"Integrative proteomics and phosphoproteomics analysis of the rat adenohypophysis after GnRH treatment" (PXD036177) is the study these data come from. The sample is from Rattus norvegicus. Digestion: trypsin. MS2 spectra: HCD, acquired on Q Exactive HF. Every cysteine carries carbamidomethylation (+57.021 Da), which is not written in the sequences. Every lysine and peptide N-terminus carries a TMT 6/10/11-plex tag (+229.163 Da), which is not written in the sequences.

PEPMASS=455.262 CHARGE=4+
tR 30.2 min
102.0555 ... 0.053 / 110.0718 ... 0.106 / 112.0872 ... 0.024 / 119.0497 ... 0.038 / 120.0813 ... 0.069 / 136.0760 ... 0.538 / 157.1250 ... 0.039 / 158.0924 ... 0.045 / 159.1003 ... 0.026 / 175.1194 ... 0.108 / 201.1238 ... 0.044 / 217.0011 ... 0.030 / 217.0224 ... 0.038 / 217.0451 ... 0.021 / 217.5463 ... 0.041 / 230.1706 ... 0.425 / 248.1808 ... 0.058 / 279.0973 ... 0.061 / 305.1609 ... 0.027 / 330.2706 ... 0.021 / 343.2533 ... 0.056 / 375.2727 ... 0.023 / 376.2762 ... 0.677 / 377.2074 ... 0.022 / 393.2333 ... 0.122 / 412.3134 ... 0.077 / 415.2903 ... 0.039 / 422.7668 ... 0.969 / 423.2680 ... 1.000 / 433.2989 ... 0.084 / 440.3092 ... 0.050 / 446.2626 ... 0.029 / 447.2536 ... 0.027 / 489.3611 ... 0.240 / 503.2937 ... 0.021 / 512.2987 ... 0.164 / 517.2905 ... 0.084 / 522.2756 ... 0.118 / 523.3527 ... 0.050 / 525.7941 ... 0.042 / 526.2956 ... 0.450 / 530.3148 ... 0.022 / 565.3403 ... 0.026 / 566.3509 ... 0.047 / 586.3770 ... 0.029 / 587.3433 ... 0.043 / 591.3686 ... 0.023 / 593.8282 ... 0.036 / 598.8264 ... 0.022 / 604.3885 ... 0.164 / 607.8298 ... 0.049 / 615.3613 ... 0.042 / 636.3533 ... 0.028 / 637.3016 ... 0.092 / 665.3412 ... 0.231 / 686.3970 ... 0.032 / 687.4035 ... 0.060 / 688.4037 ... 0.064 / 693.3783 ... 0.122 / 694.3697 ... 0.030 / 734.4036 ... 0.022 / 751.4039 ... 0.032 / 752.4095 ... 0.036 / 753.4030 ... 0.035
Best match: YEN[+0.9840]GKYDIK (prob. 99%)
PTMs: deamidation on N3; Formula: C75[13C]12H135N14[15N]3O24; Matched intensity: 47%; Protein match: Maltose/maltodextrin-binding periplasmic protein (malE, P0AEX9); Organism: Escherichia coli; Observed mass: 1817.019 Da
Identified fragments: 376.2762 -> y1, 136.0760 -> imm(Y), 526.2956 -> b5++, 230.1706 -> intact tag, 489.3611 -> y2, 665.3412 -> b7++, 604.3885 -> y3, 393.2333 -> b1, 693.3783 -> int(N[+0.9840]GKY), 522.2756 -> b2, 637.3016 -> b3, 517.2905 -> b5-H2O++, 102.0555 -> imm(E), 607.8298 -> b6++, 586.3770 -> y3-H2O, 636.3533 -> int(KYD), 591.3686 -> y6++, 530.3148 -> int(N[+0.9840]GK), 598.8264 -> b6-H2O++